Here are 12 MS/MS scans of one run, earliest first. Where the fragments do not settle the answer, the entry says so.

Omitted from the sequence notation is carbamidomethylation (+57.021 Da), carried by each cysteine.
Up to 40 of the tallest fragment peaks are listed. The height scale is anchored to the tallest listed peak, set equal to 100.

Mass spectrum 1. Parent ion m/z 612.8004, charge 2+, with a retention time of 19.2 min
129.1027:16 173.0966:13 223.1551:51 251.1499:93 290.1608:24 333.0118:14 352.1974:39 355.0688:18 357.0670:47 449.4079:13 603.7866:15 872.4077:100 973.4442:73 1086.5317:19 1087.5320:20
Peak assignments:
mz,ion
872.4077,y7
251.1499,b2
973.4442,y8
223.1551,a2
352.1974,b3
1087.5320,y9 iso1
1086.5317,y9
603.7866,p-NH3++
Likeliest peptide: HLTPQQSCPR isolated at M+1 (fairly confident, 85%)
Calculated monoisotopic mass: 1222.5877 Da | Neutral mass: 1223.586 Da (M+1 peak) | Order taken from the database: P4-R10

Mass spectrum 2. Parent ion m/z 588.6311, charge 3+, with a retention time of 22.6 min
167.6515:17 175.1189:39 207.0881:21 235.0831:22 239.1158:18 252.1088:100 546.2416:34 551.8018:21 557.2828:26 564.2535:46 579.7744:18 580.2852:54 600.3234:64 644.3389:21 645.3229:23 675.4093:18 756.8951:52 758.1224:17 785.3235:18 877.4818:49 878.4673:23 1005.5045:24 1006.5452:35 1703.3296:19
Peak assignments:
mz,ion
252.1088,b2
600.3234,y11++
877.4818,y8
564.2535,b5
175.1189,y1
546.2416,b5-H2O
235.0831,b2-NH3
551.8018,y10++
239.1158,b4++
675.4093,y6
Likeliest peptide: HNPQSPPQDSSATLKR isolated at M+1 (fairly confident, 90%)
Calculated monoisotopic mass: 1761.8758 Da | Neutral mass: 1762.871 Da (M+1 peak) | Order taken from the database: H1-N2, P3-Q4, P7-Q8, D9-S10, S11-K15

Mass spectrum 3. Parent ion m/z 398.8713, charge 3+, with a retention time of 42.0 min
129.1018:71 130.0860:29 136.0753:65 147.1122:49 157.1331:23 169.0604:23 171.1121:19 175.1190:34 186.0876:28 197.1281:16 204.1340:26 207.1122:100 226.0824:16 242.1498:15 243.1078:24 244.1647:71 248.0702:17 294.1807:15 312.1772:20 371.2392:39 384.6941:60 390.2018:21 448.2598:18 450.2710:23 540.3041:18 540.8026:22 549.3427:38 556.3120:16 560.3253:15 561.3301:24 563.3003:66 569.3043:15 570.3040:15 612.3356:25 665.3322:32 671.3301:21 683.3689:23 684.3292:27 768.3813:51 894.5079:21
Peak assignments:
mz,ion
384.6941,y6++
768.3813,y6
175.1190,y1
671.3301,y5
312.1772,y2
Likeliest peptide: LNQAPDMLHR (confident, 98%)
Calculated monoisotopic mass: 1193.5975 Da | Neutral mass: 1193.592 Da | Specificity: one end was not made by the enzyme | Order taken from the database: L1-A4, D6-L8

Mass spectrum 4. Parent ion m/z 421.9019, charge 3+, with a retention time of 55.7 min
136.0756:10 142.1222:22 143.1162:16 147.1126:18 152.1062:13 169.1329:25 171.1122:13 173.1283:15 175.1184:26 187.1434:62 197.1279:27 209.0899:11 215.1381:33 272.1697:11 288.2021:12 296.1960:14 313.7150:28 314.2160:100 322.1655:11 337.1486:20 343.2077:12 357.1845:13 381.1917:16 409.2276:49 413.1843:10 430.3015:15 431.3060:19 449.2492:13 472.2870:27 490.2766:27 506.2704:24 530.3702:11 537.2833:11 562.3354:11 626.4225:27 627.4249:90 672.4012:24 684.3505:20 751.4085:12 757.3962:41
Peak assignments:
mz,ion
409.2276,y3
175.1184,y1
337.1486,b3-NH3
684.3505,y5
449.2492,b4-H2O
562.3354,b5-H2O
209.0899,b2-NH3
537.2833,y4
Likeliest peptide: QPQLIFQPHR (fairly confident, 85%)
Calculated monoisotopic mass: 1262.6884 Da | Neutral mass: 1262.684 Da | Specificity: one end was not made by the enzyme | Order taken from the database: Q1-I5, P8-H9

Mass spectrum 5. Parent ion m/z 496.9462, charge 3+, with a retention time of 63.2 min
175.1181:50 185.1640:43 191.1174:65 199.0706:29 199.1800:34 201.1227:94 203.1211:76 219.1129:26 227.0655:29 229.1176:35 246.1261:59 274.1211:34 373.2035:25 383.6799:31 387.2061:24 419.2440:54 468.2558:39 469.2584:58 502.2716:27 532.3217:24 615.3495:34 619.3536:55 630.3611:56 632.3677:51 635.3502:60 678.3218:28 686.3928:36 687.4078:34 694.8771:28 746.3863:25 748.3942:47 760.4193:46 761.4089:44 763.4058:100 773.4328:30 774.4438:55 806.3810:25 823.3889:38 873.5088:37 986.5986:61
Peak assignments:
mz,ion
201.1227,a2
986.5986,y8
630.3611,y10++
632.3677,y5
760.4193,y6
873.5088,y7
229.1176,b2
615.3495,y5-NH3
694.8771,y11++
387.2061,internal CIL
Likeliest peptide: VECILLQSEIRK isolated at M+1 (confident, 99%)
Calculated monoisotopic mass: 1486.8177 Da | Neutral mass: 1487.817 Da (M+1 peak) | Order taken from the database: C3-I4, S8-K12

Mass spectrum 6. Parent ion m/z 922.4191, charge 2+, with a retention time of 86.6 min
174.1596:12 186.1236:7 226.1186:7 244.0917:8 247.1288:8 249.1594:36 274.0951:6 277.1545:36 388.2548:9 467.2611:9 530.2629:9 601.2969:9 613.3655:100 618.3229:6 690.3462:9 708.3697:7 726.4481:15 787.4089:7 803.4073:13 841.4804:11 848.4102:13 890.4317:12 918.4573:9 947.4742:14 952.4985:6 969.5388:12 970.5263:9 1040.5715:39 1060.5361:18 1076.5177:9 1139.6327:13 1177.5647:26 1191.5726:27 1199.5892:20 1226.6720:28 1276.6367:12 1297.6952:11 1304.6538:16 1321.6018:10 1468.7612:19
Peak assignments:
mz,ion
249.1594,a2
277.1545,b2
918.4573,b8
690.3462,b6
1076.5177,b10
247.1288,y2
Likeliest peptide: IYEGQVEVTGDEYNVE (fairly confident, 85%)
Calculated monoisotopic mass: 1842.8160 Da | Neutral mass: 1842.824 Da | Specificity: one end was not made by the enzyme | Order taken from the database: I1-Y2, E3-V6, E7-V8, T9-G10, D11-N14, V15-E16

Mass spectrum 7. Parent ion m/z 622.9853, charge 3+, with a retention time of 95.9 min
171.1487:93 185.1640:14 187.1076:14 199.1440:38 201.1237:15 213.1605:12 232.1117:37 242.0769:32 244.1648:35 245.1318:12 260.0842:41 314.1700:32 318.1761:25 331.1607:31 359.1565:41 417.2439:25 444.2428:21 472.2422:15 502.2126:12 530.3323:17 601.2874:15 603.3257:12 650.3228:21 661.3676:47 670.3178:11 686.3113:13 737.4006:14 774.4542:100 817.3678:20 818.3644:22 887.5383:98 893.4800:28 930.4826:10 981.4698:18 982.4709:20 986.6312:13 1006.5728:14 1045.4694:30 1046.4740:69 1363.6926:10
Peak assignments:
mz,ion
232.1117,a2
244.1648,y2
893.4800,y9
737.4006,y7
1006.5728,y10
Likeliest peptide: CVDDTAVVLGVLAGHDPK isolated at M+1 (tentative, 60%)
Neutral mass: 1865.934 Da (M+1 peak)

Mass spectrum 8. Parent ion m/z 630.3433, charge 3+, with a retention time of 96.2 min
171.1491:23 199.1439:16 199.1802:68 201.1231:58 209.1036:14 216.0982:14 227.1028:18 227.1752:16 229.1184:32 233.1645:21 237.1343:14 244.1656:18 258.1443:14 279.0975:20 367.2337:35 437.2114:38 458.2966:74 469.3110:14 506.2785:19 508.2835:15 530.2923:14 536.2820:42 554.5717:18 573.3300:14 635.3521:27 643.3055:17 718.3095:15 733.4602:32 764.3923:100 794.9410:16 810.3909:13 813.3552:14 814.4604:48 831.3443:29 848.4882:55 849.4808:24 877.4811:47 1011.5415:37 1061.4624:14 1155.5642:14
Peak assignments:
mz,ion
764.3923,b7
458.2966,y4
201.1231,a2
848.4882,y7
877.4811,b8
536.2820,b5
437.2114,b4
1011.5415,y8
367.2337,y6++
229.1184,b2
733.4602,y6
635.3521,b6
849.4808,a8
171.1491,internal VV-CO
279.0975,internal YD
506.2785,y8++
794.9410,y13++
199.1439,internal VV
508.2835,a5
1155.5642,b10
530.2923,y13+++
237.1343,internal HV
209.1036,internal AH
Likeliest peptide: DLAHVVEIYDFKPTLK isolated at M+1 (confident, 99%)
Calculated monoisotopic mass: 1887.0142 Da | Neutral mass: 1888.008 Da (M+1 peak) | Order taken from the database: D1-L2, F11-K12, P13-K16

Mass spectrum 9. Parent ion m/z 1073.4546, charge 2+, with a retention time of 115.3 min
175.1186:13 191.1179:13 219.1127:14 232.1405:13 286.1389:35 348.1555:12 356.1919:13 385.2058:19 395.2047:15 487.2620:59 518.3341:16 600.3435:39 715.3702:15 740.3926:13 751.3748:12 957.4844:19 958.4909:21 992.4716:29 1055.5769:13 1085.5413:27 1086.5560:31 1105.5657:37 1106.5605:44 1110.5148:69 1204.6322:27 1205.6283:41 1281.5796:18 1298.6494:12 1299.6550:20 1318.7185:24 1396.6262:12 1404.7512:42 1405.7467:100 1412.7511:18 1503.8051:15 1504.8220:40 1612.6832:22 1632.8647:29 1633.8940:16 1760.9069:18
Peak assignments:
mz,ion
1110.5148,y9
1612.6832,y14
1281.5796,y11
395.2047,y3
219.1127,b2
191.1179,a2
175.1186,y1
232.1405,y2
751.3748,y6
1396.6262,y12
348.1555,b3
Likeliest peptide: AFEWDTDGNPFDQDIYGR (confident, 99%)
Calculated monoisotopic mass: 2144.9076 Da | Neutral mass: 2144.895 Da | Specificity: one end was not made by the enzyme | Order taken from the database: A1-F2, D5-T6, G8-N9, P10-D12, Q13-I15

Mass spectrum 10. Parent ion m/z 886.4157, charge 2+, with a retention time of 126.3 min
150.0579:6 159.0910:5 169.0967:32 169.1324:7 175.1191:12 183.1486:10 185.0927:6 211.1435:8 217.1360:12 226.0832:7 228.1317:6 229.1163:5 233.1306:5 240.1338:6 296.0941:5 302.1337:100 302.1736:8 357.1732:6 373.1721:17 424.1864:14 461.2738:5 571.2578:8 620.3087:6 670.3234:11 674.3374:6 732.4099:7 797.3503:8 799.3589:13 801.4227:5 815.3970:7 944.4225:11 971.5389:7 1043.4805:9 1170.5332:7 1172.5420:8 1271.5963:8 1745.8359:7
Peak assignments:
mz,ion
302.1337,y3
169.0967,internal AP
373.1721,y4
424.1864,internal PYY
799.3589,internal PYYFVE
217.1360,a2
670.3234,internal PYYFV
944.4225,b7
1043.4805,b8
797.3503,b6
1172.5420,b9
1271.5963,b10
240.1338,internal APA
228.1317,internal VQ
357.1732,internal EVQ
229.1163,internal VE
Likeliest peptide: LMEPYYFVEVQAPAD (confident, 99%)
Calculated monoisotopic mass: 1770.8175 Da | Protein match: 116 kDa U5 small nuclear ribonucleoprotein component (Eftud2, G3HLL4) | Protein positions: 827-841 | Neutral mass: 1770.817 Da | Specificity: one end was not made by the enzyme | Order taken from the database: L1-Y6, P13-D15

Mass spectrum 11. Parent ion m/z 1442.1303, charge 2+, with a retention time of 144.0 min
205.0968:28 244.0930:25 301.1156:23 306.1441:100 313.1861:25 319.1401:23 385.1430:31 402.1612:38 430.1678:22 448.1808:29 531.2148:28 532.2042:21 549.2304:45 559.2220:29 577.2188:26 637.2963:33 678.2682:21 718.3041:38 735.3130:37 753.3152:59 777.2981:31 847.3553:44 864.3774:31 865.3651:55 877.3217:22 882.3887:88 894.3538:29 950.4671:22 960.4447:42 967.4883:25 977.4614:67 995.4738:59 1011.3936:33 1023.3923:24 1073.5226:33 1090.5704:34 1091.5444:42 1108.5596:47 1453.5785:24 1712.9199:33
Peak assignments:
mz,ion
306.1441,y2
882.3887,b8
977.4614,b9-H2O
753.3152,y6
995.4738,b9
865.3651,b8-NH3
1108.5596,b10
549.2304,y4
1091.5444,b10-NH3
402.1612,internal GNET
718.3041,b7-NH3
735.3130,y6-H2O
1090.5704,b10-H2O
1011.3936,y8
864.3774,b8-H2O
448.1808,internal EFGN
205.0968,y1
531.2148,y4-H2O
967.4883,a9
244.0930,internal NE
319.1401,internal FGN
532.2042,y4-NH3
Likeliest peptide: SGTIFDNFLITNDEAYAEEFGNETW (fairly confident, 90%)
Calculated monoisotopic mass: 2882.2559 Da | Neutral mass: 2882.246 Da | Specificity: one end was not made by the enzyme | Order taken from the database: S1-F8, T11-A17, F20-G21, N22-E23

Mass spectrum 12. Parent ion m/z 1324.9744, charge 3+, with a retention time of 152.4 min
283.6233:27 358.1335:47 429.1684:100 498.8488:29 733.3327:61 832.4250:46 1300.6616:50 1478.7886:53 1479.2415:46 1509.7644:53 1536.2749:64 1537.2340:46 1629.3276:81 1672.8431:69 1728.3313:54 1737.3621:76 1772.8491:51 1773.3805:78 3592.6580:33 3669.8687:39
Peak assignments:
mz,ion
429.1684,b4
1629.3276,y28++
1737.3621,y30++
1672.8431,y29++
1536.2749,y27++
1728.3313,y30-H2O++
1478.7886,y26++
1509.7644,y13
1772.8491,y31++
1300.6616,y23++
358.1335,b3
Likeliest peptide: DQNAAESWDNLEADLIELSHLVTDFSLLVN(deam)SQQEK (doubtful, 10%) or DQNAAESWDNLEADLIELSHLVTDFSLLVNSQQ(deam)EK (doubtful, 5%) or DQNAAESWDNLEADLIELSHLVTDFSLLVNSQ(deam)QEK (doubtful, 5%) or DQNAAESWDN(deam)LEADLIELSHLVTDFSLLVNSQQEK (doubtful, 5%)
The peaks do not settle the modification site.
Neutral mass: 3971.901 Da

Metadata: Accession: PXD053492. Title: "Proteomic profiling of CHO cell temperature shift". Organism(s): Cricetulus griseus. Sample details: strain: CHO-K1 (monoclonal antibody producing); material: cells; medium: SFM-II; treatment: temperature shift to 31 °C. Proteins were subjected to digestion with trypsin. Measured on Orbitrap Eclipse (HCD).